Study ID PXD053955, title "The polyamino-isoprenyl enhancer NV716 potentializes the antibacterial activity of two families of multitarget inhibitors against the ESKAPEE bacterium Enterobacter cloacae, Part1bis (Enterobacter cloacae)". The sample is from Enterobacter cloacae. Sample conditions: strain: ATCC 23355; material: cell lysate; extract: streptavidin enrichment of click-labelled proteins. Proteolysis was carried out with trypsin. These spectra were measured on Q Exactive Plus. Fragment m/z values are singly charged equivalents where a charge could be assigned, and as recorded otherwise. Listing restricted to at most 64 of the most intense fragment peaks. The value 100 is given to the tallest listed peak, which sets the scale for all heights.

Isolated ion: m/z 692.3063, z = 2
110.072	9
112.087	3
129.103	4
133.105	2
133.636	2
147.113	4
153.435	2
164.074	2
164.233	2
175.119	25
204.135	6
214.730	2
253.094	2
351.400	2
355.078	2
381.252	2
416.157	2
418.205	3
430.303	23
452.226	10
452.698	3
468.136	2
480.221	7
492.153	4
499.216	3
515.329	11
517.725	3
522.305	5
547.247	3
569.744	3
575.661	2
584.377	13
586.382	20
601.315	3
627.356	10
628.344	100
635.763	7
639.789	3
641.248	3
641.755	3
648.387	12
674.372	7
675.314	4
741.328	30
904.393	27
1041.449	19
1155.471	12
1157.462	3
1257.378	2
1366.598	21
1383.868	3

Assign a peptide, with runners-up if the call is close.
1. INDHYGHEAGDR (very strong)

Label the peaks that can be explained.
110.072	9 [immonium H]
112.087	3 [immonium R-NH3]
129.103	4 [?]
133.105	2 [?]
133.636	2 [?]
147.113	4 [?]
153.435	2 [?]
164.074	2 [?]
164.233	2 [?]
175.119	25 [y1]
204.135	6 [?]
214.730	2 [?]
253.094	2 [?]
351.400	2 [?]
355.078	2 [?]
381.252	2 [?]
416.157	2 [int DHY]
418.205	3 [y4]
430.303	23 [?]
452.226	10 [a4]
452.698	3 [y8++]
468.136	2 [?]
480.221	7 [b4]
492.153	4 [?]
499.216	3 [?]
515.329	11 [?]
517.725	3 [?]
522.305	5 [?]
547.247	3 [y5]
569.744	3 [?]
575.661	2 [?]
584.377	13 [?]
586.382	20 [?]
601.315	3 [?]
627.356	10 [?]
628.344	100 [?]
635.763	7 [y11++]
639.789	3 [?]
641.248	3 [?]
641.755	3 [?]
648.387	12 [?]
674.372	7 [?]
675.314	4 [?]
741.328	30 [y7]
904.393	27 [y8]
1041.449	19 [y9]
1155.471	12 [?]
1157.462	3 [?]
1257.378	2 [?]
1366.598	21 [?]
1383.868	3 [?]